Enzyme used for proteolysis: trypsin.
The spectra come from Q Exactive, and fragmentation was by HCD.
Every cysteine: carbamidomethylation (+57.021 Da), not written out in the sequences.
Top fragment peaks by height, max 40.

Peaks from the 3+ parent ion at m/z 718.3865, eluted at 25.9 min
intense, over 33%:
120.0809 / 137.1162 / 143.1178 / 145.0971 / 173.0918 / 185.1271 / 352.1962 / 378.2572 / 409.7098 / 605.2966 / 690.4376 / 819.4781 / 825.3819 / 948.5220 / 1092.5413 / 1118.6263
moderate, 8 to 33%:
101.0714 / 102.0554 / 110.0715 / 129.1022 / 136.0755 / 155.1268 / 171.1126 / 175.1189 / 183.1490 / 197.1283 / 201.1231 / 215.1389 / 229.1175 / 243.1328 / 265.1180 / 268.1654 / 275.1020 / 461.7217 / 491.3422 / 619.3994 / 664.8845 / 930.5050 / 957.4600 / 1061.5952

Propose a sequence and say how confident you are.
{"TAGQK(+8)DSEPLGIEEAQIGK(+8)R(+10)": 0.99}

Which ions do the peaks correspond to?
  185.1271 y1
  378.2572 y3
  491.3422 y4
  619.3994 y5
  690.4376 y6
  819.4781 y7
  948.5220 y8
  1118.6263 y10
  664.8845 y12++
  173.0918 b2
  825.3819 b8
  461.7217 b9++
  1092.5413 b11
  930.5050 y8-H2O
  145.0971 a2
  143.1178 internal LG-CO
  171.1126 internal LG
  215.1389 internal IE-CO
  243.1328 internal IE
  268.1654 internal PLG
  101.0714 Q immonium
  102.0554 E immonium

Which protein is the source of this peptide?
DNA-directed RNA polymerase I subunit RPA1 (POLR1A, O95602), residues 234 to 253.

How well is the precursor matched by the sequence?
theoretical_mz=718.3851; error=+2.0 ppm.

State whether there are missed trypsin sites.
The peptide contains none.